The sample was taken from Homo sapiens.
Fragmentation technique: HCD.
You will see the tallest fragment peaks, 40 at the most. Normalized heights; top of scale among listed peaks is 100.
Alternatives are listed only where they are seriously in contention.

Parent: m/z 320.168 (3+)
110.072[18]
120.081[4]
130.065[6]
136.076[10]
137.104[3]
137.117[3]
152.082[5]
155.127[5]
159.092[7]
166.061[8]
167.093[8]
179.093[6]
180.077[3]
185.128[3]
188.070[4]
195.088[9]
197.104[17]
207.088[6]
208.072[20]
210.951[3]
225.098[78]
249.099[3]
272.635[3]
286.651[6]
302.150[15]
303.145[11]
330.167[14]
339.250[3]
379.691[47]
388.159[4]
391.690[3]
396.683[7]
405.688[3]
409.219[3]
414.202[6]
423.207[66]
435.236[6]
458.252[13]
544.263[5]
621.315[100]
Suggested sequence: ISHYRPW
Reliability: 99%
Chemical formula: C46H63N13O10; Calculated monoisotopic mass: 957.4821 Da; Explained intensity: 72%; Cleavages seen: 5 of 6; Protein match: Chymase (CMA1, P23946); Position in protein: 233-239; Observed mass: 957.482 Da; Order not fixed by the main ion series: P6-W7
Assignments:
110.072[18] (Imm-H)
120.081[4] (unknown)
130.065[6] (unknown)
136.076[10] (Imm-Y)
137.104[3] (unknown)
137.117[3] (unknown)
152.082[5] (unknown)
155.127[5] (unknown)
159.092[7] (Imm-W)
166.061[8] (unknown)
167.093[8] (unknown)
179.093[6] (unknown)
180.077[3] (unknown)
185.128[3] (unknown)
188.070[4] (unknown)
195.088[9] (unknown)
197.104[17] (int(SH-CO))
207.088[6] (int(SH-H2O))
208.072[20] (unknown)
210.951[3] (unknown)
225.098[78] (int(SH))
249.099[3] (unknown)
272.635[3] (unknown)
286.651[6] (unknown)
302.150[15] (y2)
303.145[11] (unknown)
330.167[14] (unknown)
339.250[3] (unknown)
379.691[47] (y5++)
388.159[4] (int(SHY))
391.690[3] (unknown)
396.683[7] (unknown)
405.688[3] (unknown)
409.219[3] (unknown)
414.202[6] (y6-H2O++)
423.207[66] (y6++)
435.236[6] (unknown)
458.252[13] (y3)
544.263[5] (int(SHYR))
621.315[100] (y4)